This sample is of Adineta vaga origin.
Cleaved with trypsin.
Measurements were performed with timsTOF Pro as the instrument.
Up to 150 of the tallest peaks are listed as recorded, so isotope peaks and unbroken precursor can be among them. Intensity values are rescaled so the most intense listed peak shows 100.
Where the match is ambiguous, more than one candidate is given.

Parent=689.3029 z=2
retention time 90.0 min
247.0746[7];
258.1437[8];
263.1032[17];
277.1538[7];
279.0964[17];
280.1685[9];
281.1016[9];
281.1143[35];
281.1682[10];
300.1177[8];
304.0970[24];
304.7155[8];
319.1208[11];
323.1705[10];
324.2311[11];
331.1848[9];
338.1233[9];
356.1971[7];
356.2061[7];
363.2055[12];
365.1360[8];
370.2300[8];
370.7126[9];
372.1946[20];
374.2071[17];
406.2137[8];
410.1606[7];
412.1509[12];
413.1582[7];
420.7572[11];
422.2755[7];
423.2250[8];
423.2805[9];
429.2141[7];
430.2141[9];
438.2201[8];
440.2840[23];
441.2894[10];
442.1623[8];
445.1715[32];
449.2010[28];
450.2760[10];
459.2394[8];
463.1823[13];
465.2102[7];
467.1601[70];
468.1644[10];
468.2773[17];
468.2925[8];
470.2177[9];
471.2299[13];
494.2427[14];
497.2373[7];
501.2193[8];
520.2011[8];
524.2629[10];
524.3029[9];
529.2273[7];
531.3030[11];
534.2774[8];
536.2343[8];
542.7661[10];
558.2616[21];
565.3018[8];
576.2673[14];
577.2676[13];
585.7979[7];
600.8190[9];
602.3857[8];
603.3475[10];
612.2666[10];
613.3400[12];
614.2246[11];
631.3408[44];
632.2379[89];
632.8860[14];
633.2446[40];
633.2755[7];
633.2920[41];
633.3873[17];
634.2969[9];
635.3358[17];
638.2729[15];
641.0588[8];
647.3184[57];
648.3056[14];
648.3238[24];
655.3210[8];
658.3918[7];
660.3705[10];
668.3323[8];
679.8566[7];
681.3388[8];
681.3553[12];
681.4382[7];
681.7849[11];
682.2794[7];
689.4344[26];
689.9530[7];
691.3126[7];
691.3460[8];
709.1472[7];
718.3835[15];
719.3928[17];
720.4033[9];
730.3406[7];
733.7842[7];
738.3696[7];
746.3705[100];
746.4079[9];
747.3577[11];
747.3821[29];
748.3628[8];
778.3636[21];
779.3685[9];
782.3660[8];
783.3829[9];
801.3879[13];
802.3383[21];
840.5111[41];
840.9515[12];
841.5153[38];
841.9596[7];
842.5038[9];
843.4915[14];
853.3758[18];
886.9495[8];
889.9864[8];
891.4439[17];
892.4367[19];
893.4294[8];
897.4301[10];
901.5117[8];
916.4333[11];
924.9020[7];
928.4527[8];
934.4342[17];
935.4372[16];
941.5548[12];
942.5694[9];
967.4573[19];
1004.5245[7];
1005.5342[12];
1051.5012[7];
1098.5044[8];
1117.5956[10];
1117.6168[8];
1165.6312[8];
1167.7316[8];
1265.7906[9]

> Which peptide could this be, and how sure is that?
YDPSIGIYGMDF (secure, 99%)

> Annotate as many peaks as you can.
281.11,y2
412.15,y3
632.24,y5
802.34,y7
279.10,b2
463.18,b4
576.27,b5
633.29,b6
746.37,b7
263.10,y2-H2O
614.22,y5-H2O
897.43,y8-H2O
445.17,b4-H2O
558.26,b5-H2O
258.14,internal-SIG
300.12,internal-DPS
304.10,internal-GMD
467.16,internal-YGMD
631.34,internal-PSIGIY
468.16,internal-YGMD iso1
633.24,y5 iso1
634.30,b6 iso1

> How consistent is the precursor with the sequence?
A theoretical m/z of 689.3052 puts the error at -3.3 ppm.

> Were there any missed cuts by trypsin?
Missed sites: 0.